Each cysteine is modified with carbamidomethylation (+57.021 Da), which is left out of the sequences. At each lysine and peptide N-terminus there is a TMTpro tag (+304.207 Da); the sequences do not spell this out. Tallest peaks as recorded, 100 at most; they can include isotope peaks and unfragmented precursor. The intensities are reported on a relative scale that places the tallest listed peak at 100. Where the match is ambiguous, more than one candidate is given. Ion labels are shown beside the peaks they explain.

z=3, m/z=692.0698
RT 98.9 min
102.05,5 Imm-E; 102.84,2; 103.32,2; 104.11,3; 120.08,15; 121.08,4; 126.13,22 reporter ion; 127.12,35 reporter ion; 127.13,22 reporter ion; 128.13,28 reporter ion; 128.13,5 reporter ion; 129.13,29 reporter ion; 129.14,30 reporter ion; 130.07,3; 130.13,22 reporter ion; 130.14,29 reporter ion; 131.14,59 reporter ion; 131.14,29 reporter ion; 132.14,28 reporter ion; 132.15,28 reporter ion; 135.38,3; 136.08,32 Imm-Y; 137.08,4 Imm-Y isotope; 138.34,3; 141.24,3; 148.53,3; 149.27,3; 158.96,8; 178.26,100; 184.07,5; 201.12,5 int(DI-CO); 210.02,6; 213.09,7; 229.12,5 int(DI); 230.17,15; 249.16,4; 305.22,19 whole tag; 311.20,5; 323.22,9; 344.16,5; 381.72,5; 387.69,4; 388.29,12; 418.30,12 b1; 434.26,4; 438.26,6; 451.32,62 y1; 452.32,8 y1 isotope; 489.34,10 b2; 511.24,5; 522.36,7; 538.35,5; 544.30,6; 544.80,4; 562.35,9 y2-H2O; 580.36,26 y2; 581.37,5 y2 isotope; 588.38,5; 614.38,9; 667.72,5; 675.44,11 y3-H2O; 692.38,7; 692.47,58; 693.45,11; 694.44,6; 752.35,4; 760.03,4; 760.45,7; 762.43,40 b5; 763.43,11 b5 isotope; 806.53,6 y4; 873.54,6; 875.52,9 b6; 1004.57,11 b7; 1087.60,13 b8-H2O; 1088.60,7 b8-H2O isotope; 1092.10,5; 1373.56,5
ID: LASADIETYLLEK (near certain)
Modifications: only the fixed ones
Molecular formula: C82[13C]14H158N16[15N]4O29
Monoisotopic mass: 2073.1855 Da
Precursor error: +1.0 ppm
Intensity explained: 63%
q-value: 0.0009
Precursor neutral mass: 2073.188 Da

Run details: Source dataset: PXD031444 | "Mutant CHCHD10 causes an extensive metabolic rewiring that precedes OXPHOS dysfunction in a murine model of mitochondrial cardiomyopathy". Organism: Mus musculus. Conditions of this sample: material: heart. The digest was prepared with trypsin. Instrument used: Orbitrap Fusion Lumos. Fragmentation used: HCD.